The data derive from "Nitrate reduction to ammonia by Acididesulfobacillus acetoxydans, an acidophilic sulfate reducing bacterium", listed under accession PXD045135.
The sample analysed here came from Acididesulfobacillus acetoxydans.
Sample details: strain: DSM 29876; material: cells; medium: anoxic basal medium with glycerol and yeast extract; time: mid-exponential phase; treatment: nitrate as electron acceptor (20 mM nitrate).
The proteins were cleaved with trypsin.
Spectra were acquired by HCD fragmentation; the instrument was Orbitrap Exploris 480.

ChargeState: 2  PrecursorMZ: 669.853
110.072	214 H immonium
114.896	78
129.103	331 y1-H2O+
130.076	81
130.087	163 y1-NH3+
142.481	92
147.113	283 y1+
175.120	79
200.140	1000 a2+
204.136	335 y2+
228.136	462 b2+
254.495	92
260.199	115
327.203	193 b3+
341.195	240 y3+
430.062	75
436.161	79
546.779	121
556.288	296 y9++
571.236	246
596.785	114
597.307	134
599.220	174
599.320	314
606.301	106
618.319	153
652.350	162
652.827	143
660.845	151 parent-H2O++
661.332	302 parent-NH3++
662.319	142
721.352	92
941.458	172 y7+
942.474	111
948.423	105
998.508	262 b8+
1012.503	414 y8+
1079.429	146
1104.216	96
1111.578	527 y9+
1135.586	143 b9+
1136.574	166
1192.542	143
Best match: NIVAWREEHGK
Chance of being right: 0.99
Lower-ranked matches: none
Elemental formula: C59H91N19O17 | Organism: Acididesulfobacillus acetoxydans | Observed mass: 1337.691 Da